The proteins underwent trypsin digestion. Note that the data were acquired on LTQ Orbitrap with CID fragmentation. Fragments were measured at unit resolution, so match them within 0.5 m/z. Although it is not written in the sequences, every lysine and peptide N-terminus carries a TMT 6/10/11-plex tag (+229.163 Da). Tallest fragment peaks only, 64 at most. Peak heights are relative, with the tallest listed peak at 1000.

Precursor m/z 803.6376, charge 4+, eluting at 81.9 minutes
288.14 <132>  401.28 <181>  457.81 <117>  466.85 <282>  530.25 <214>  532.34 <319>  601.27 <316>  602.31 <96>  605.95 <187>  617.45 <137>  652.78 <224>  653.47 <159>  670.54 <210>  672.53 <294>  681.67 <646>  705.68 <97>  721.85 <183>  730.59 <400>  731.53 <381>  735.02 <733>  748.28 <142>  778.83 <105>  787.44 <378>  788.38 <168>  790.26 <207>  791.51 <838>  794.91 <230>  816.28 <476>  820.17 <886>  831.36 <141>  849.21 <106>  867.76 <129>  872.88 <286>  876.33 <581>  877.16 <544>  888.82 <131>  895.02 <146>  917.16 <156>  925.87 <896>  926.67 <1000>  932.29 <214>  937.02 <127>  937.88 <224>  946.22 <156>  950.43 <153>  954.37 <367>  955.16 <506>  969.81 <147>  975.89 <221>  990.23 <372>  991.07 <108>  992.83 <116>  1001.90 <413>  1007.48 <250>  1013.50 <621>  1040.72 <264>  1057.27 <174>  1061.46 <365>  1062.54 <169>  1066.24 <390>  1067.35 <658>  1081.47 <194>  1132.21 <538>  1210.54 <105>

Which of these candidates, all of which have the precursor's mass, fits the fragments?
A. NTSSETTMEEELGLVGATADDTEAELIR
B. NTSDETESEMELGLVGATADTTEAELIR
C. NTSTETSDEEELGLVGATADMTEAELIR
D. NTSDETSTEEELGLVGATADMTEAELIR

Candidate A. b and y ions that find a matching peak: 24 for A, 10 for B, 8 for C and 8 for D.

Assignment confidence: 0.99
Fragment assignments: y2 (288.14), y3 (401.28), y4 (530.25), b3 (532.34), y5 (601.27), y5 iso1 (602.31), y11^2+ (617.45), y12^2+ (652.78), y6 or y14^2+ (730.59), b5 (748.28), y15^2+ (787.44), y16^2+ (816.28), y7 (831.36), b6 (849.21), y17^2+ (872.88), b14^2+ (876.33), b15^2+ (925.87), y18^2+ (937.02), b7 (950.43), b16^2+ (954.37), b17^2+ (990.23), y19^2+ (1001.90), b18^2+ (1040.72), y9 (1061.46), y9 iso1 (1062.54), y20^2+ (1066.24), b8 (1081.47), b9 (1210.54)